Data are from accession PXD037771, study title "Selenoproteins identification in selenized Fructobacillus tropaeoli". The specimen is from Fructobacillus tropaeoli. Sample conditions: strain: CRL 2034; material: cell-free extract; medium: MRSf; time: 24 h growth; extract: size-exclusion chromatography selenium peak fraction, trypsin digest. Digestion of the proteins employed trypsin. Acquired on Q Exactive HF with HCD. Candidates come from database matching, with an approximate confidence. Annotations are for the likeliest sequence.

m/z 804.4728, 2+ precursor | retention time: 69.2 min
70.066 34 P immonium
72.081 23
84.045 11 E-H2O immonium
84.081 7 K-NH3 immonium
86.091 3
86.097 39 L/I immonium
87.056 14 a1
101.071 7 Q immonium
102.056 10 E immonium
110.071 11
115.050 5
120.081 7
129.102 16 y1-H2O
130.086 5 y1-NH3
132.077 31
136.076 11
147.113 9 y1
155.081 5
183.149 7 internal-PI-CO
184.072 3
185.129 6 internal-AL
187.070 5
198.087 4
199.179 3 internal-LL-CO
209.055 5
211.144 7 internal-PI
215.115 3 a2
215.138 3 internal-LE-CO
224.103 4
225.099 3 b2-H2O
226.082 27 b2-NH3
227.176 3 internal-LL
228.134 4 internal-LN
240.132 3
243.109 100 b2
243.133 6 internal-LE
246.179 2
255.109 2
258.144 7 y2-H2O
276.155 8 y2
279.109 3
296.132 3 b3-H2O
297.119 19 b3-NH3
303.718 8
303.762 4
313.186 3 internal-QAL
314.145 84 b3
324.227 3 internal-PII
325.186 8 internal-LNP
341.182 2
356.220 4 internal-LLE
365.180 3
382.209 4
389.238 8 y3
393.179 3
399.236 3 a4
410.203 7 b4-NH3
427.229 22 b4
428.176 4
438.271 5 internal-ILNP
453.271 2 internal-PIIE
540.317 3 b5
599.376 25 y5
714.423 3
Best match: NQALLEILNPIIEK
Match probability: 99%
Modifications: none
Formula: C73H126N18O22
Explained intensity: 77%
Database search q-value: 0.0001
Source protein: Ribosome maturation factor RimP (rimP, A0ABN9YJ08)
Residues: 6-19
Organism: Fructobacillus tropaeoli
Precursor neutral mass: 1606.931 Da
Order not shown by the fragments: N1-Q2, E6-N9, P10-I11